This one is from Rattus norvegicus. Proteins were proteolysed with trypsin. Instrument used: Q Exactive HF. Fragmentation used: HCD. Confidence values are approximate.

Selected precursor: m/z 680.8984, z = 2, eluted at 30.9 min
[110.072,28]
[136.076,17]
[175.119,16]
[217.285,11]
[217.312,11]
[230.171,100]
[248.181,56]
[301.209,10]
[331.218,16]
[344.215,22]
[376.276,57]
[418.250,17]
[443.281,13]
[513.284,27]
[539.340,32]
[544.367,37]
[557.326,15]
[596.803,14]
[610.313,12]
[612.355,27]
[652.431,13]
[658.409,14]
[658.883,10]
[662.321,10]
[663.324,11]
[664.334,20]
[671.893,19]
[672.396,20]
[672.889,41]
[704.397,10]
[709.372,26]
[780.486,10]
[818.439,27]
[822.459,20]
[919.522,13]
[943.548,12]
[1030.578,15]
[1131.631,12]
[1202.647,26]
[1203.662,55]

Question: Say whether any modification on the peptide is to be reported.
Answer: Yes, the peptide is modified: a TMT 6/10/11-plex tag on the N-terminus and a TMT 6/10/11-plex tag on K7.

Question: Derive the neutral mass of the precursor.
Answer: 1359.782 Da. Working: subtract the proton mass 1.00728 from the m/z, then multiply by 2.

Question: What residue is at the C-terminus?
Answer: Lysine, written K.

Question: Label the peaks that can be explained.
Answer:
376.276	y1 +K[TMT6plex]
539.340	y2 +Y
780.486	y4 +QI
943.548	y5 +Y
1030.578	y6 +S
331.218	b1 +[TMT6plex]-T
418.250	b2 +S
709.372	b4 +YQ
822.459	b5 +I
671.893	prec-H2O(2+)
136.076	Y immonium
230.171	cleaved tag
672.396	prec-H2O(2+) 13C

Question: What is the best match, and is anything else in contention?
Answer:
#1 [TMT6plex]-TSYQIYK[TMT6plex] - 99%

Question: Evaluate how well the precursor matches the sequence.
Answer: The mass error is +1.4 ppm, as the calculated m/z is 680.8975.

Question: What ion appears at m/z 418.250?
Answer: m/z 418.250 is labelled b2, which refers to the first 2 residues (TS), charge 1+.

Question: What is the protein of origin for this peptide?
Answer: Tetratricopeptide repeat protein 39B (Ttc39b, D3ZC96), residues 204 to 210.

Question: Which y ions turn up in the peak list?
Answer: y1, y2, y4, y5 and y6.